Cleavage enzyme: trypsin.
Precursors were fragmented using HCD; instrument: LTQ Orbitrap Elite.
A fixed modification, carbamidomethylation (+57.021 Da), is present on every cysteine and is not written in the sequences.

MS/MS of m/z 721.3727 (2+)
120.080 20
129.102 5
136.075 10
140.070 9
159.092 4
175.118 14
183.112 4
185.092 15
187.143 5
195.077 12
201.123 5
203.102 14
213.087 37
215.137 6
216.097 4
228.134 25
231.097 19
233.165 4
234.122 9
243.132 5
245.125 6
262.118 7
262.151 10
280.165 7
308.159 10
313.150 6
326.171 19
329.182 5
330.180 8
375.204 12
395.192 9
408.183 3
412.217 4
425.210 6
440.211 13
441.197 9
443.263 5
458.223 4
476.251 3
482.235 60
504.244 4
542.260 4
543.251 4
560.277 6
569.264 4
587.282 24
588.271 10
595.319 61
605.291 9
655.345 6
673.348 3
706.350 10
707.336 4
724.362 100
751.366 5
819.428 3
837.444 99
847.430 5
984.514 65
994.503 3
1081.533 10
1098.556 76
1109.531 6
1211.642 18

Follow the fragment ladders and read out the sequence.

Precursor neutral mass is 1440.731 Da (m/z 721.3727, charge state 2+).

Take water plus a proton (19.018) as the start and read the y series from the C-terminus:
y1 175.118: +156.100 = R
y2 262.151: +87.033 = S
y3 425.210: +163.059 = Y
y4 482.235: +57.025 = G
y5 595.319: +113.084 = L/I
y6 724.362: +129.043 = E
y7 837.444: +113.082 = L/I
y8 984.514: +147.070 = F
y9 1098.556: +114.042 = N
y10 1211.642: +113.086 = L/I
Delta mass, final y ion to intact peptide (MH+): 230.10 = a gap that may be E + T, or M + V (this step gives no order)

b ladder, starting at 1.007 for a proton, read from the N-terminus:
b2 231.097: +230.090 = a gap that may be E + T, or M + V (this step gives no order)
b4 458.223: +227.126 = a gap that may be A + R, or L/I + N, or Q + V (this step gives no order)
b5 605.291: +147.068 = F

From these steps alone: [230.090]LNFLELGYSR. Any L could be I.

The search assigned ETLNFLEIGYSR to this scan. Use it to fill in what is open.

Gap 230.090 -> ET (230.090)
The peptide's calculated mass is 1440.725 Da.

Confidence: 99%
Peak assignments: 175.118 is y1, 262.151 is y2, 425.210 is y3, 482.235 is y4, 595.319 is y5, 724.362 is y6, 837.444 is y7, 984.514 is y8, 1098.556 is y9, 1211.642 is y10, 231.097 is b2, 458.223 is b4, 605.291 is b5, 245.125 is y2-NH3, 408.183 is y3-NH3, 706.350 is y6-H2O, 707.336 is y6-NH3, 819.428 is y7-H2O, 1081.533 is y9-NH3, 213.087 is b2-H2O, 326.171 is b3-H2O, 440.211 is b4-H2O, 441.197 is b4-NH3, 587.282 is b5-H2O, 588.271 is b5-NH3, 203.102 is a2, 187.143 is int TL-CO, 215.137 is int TL, 228.134 is int LN, 234.122 is int NF-CO, 243.132 is int LE, 262.118 is int NF, 329.182 is int TLN, 375.204 is int LNF, 476.251 is int TLNF, 504.244 is int NFLE, 120.080 is Imm-F, 136.075 is Imm-Y